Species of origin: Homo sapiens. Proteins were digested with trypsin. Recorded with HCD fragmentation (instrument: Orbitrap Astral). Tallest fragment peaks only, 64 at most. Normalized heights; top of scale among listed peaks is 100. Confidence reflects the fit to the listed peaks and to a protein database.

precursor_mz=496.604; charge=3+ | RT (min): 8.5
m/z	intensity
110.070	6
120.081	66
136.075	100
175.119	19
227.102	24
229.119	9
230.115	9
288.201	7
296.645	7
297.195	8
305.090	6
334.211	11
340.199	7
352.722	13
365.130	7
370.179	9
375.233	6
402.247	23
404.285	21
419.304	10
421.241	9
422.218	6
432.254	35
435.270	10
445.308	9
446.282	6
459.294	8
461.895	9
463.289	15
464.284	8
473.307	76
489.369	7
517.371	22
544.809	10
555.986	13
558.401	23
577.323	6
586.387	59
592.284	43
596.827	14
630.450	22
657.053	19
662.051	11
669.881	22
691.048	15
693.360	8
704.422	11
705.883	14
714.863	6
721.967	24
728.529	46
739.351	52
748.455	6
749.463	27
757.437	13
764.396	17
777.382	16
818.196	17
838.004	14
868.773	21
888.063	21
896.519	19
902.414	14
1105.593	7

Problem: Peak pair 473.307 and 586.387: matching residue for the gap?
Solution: Measured gap 113.080 versus residue mass 113.084: a match to leucine or isoleucine (L/I).

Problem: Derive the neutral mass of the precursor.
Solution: It comes to 1486.790 Da, via (m/z − 1.00728) × 3.

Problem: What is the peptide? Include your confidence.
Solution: [+304.2071]-PALYFC[+57.0215]GSIR 99%

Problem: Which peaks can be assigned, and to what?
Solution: 120.081 (Imm-F), 136.075 (Imm-Y), 175.119 (y1), 288.201 (y2), 296.645 (y5(2+)), 305.090 (int C[+57.0215]GS), 370.179 (y6(2+)), 375.233 (y3), 432.254 (y4), 445.308 (a2), 473.307 (b2), 586.387 (b3), 592.284 (y5), 739.351 (y6), 896.519 (b5), 902.414 (y7)

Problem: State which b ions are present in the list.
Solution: b2, b3 and b5.

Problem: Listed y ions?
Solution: y1, y2, y3, y4, y5, y6 and y7.

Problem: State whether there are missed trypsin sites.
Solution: No missed cleavages.